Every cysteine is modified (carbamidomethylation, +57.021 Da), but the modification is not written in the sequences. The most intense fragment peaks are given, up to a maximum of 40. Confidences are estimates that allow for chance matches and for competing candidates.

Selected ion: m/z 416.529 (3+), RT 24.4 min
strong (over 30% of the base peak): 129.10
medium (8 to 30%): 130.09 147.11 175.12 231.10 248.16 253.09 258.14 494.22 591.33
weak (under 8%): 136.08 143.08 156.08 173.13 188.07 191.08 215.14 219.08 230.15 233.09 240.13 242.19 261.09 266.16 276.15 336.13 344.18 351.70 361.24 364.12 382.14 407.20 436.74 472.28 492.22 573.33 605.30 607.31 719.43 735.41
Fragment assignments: {"129.10": "y1-H2O", "130.09": "y1-NH3", "147.11": "y1", "233.09": "a2", "258.14": "y2-H2O", "261.09": "b2", "276.15": "y2", "364.12": "int(EDH-H2O)", "382.14": "int(EDH)", "407.20": "y3", "436.74": "y7(2+)", "494.22": "y4", "607.31": "y5", "735.41": "y6"}
Suggested sequence: MEDHKISMEK - 99%
Molecular formula: C51H86N14O18S2
Share of listed intensity explained: 59%
Backbone bonds with an ion: 8 of 9
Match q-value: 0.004
Taxon: Treponema denticola

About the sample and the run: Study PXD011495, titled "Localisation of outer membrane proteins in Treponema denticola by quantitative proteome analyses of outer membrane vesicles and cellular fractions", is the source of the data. Source species: Treponema denticola ATCC 35405. SDS-PAGE for 6 min, in-gel trypsin digestion, Orbitrap (Q Exactive) LC-MS/MS, label-free quantification with MaxQuant. Sample conditions: strain: ATCC 35405. Digest: trypsin. Instrument of acquisition: Q Exactive.